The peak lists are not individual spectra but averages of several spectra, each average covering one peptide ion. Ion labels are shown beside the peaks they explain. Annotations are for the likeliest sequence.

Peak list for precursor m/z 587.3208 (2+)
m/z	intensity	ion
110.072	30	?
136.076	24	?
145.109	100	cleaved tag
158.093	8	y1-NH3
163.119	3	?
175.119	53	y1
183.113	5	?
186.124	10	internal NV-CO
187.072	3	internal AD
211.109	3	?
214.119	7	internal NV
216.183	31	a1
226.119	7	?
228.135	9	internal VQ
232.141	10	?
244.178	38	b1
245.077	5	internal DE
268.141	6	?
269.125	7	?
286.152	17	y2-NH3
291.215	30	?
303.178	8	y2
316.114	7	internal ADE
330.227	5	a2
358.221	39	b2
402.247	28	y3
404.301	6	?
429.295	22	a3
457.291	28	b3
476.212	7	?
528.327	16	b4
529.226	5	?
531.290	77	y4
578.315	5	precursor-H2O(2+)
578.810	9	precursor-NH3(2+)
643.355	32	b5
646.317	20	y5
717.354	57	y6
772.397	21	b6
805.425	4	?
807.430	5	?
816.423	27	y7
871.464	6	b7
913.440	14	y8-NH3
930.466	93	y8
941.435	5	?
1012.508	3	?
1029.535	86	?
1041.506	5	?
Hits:
* [+144.1021]-VNVADEVQR (very high, 99%)
Monoisotopic mass: 1172.6271 Da
Share of listed intensity explained: 76%
Backbone bonds with an ion: 8 of 8

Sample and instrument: The sample was obtained from Plasmodium falciparum. The peptide ions were fragmented by HCD.